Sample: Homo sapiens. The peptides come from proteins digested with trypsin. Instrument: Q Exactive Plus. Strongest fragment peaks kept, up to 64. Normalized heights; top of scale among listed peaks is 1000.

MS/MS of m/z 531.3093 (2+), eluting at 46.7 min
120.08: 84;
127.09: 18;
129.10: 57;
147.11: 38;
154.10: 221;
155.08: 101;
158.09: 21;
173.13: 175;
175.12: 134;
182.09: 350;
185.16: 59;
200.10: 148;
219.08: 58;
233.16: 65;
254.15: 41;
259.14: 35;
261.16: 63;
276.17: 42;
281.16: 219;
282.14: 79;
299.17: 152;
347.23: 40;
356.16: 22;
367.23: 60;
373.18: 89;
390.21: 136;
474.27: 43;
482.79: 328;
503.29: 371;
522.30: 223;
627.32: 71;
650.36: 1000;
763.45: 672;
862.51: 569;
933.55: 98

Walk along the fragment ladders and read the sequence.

Charge 2+ and m/z 531.3093 put the neutral mass of the precursor at 1060.604 Da.

y fragments, read from the C-terminus, starting with one water and one proton (19.018):
y1 175.12: +156.10 = R
y2 276.17: +101.05 = T
y3 390.21: +114.04 = N
y4 503.29: +113.08 = L/I
y5 650.36: +147.07 = F
y6 763.45: +113.09 = L/I
y7 862.51: +99.06 = V
y8 933.55: +71.04 = A
Gap from the last y ion to MH+: 128.06 = Q

The b ladder begins at 1.007 (a proton) and is read from the N-terminus:
b2 200.10: +199.09 = a gap, perhaps A + Q
b3 299.17: +99.07 = V

The peptide QAVIFINTR is the match, with a theoretical mass of 1060.603 Da. Telling L from I takes more than these masses.

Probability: 95%
Interpreted peaks: 175.12 y(1); 276.17 y(2); 390.21 y(3); 503.29 y(4); 650.36 y(5); 763.45 y(6); 862.51 y(7); 933.55 y(8); 200.10 b(2); 299.17 b(3); 158.09 y(1)-NH3; 259.14 y(2)-NH3; 373.18 y(3)-NH3; 182.09 b(2)-H2O; 281.16 b(3)-H2O; 282.14 b(3)-NH3; 522.30 precursor-H2O++; 233.16 int. IF-CO; 261.16 int. IF; 120.08 Imm-F